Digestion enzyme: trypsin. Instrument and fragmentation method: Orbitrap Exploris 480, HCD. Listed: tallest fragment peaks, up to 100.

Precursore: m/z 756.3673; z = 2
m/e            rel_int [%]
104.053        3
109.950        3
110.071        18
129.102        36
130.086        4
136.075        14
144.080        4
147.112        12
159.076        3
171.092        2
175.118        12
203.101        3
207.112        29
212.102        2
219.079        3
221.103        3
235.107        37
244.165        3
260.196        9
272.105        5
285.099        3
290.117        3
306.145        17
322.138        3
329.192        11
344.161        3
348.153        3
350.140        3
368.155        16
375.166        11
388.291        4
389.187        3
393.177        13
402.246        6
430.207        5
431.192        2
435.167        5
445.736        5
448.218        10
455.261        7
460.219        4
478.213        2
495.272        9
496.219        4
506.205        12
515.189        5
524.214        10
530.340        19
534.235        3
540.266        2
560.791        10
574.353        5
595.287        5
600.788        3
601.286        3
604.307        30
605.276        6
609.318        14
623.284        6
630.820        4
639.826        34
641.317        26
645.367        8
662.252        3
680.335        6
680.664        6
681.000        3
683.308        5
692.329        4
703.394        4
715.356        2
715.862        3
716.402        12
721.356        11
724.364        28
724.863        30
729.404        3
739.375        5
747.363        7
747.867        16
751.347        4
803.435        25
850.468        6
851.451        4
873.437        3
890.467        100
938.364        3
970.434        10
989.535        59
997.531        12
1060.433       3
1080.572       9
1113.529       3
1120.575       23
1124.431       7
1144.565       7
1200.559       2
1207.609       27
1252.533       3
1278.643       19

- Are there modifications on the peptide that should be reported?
  Yes, list oxidation on M4.

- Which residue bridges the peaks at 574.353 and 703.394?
  Observed 129.041, residue mass 129.043, matched to glutamate (E).

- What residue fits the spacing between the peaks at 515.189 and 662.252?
  Peak-to-peak difference 147.063; matches phenylalanine (F), residue mass 147.068.

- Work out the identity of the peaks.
  147.112 is y1; 260.196 is y2; 388.291 is y3; 574.353 is y5; 703.394 is y6; 850.468 is y7; 997.531 is y8; 1144.565 is y9; 641.317 is y10²⁺; 368.155 is b3; 515.189 is b4; 662.252 is b5; 938.364 is b7; 1124.431 is b9; 1252.533 is b10; 683.308 is b11²⁺; 129.102 is y1-H2O; 130.086 is y1-NH3; 1080.572 is y9-CH4SO; 609.318 is y10-CH4SO²⁺; 1060.433 is b9-CH4SO; 203.101 is a2; 724.364 is precursor-CH4SO²⁺; 104.053 is immonium M; 110.071 is immonium H; 724.863 is precursor-CH4SO²⁺ isotope

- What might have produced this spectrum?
  TEHM[+15.9949]FFEGEKIK
Estimated confidence: 0.99